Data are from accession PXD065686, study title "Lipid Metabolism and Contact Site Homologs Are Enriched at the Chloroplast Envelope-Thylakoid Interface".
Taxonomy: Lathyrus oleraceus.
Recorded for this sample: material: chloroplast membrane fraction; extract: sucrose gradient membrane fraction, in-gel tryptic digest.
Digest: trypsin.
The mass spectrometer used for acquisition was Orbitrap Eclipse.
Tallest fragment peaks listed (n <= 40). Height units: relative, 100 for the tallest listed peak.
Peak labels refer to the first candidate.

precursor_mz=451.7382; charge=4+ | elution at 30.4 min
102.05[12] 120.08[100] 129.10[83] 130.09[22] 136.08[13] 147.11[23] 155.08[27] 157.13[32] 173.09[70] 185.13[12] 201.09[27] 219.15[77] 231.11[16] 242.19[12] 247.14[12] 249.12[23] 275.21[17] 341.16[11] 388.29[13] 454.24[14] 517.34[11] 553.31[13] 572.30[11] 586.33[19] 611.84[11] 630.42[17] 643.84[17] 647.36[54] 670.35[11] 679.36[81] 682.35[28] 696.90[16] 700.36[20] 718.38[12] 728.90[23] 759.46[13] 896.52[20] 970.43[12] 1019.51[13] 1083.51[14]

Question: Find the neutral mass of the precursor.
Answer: Neutral mass: 1802.924 Da; formula: (m/z − 1.00728) × 4.

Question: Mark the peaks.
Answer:
mz,ion
147.11,y1 +K
275.21,y2 +K
388.29,y3 +L
517.34,y4 +E
630.42,y5 +I
759.46,y6 +E
896.52,y7 +H
586.33,y9(2+) +KM[+15.9949]
643.84,y10(2+) +D
679.36,y11(2+) +A
728.90,y12(2+) +V
201.09,b2 +AE
129.10,y1-18
130.09,y1-17
611.84,y10-64(2+)
647.36,y11-64(2+)
670.35,y11-18(2+)
696.90,y12-64(2+)
173.09,a2
219.15,internal-FV-28
242.19,internal-LK
247.14,internal-FV
102.05,immonium E
120.08,immonium F

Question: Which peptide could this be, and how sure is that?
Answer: AEFVADKM[+15.9949]HEIELKK
Confidence: 99%
Next best: none